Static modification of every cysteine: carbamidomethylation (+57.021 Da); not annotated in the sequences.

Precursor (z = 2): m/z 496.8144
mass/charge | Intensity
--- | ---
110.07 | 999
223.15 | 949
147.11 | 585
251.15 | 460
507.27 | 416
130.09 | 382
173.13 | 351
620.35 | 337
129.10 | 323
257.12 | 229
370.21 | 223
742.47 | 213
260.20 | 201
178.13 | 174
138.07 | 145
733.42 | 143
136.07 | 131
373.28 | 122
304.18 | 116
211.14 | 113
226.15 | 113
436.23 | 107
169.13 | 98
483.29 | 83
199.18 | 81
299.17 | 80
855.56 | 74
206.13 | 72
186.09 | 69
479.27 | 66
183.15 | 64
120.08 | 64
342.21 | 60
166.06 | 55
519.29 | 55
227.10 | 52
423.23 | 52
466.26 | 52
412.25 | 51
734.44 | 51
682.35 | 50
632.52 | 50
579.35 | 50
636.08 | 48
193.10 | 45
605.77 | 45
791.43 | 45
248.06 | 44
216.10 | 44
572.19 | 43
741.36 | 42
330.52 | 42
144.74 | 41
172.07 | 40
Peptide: HIANAILIK
ID confidence: secure, 99%
Modified residues: none; Formula: C46H81N13O11; Mass error: -3.6 ppm; Explained intensity: 71%; Bond coverage: 7 of 8; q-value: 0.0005; Measured neutral mass: 991.614 Da; Order taken from the database: A3-N4
Peaks accounted for: 147.11 y1, 260.20 y2, 373.28 y3, 742.47 y7, 855.56 y8, 251.15 b2, 436.23 b4, 507.27 b5, 620.35 b6, 733.42 b7, 129.10 y1-18, 130.09 y1-17, 304.18 b3-18, 223.15 a2, 479.27 a5, 186.09 int AN, 257.12 int ANA, 299.17 int IAN, 370.21 int IANA, 412.25 int NAIL, 110.07 imm H

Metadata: Digest: trypsin. The spectra come from Q Exactive, and fragmentation was by HCD.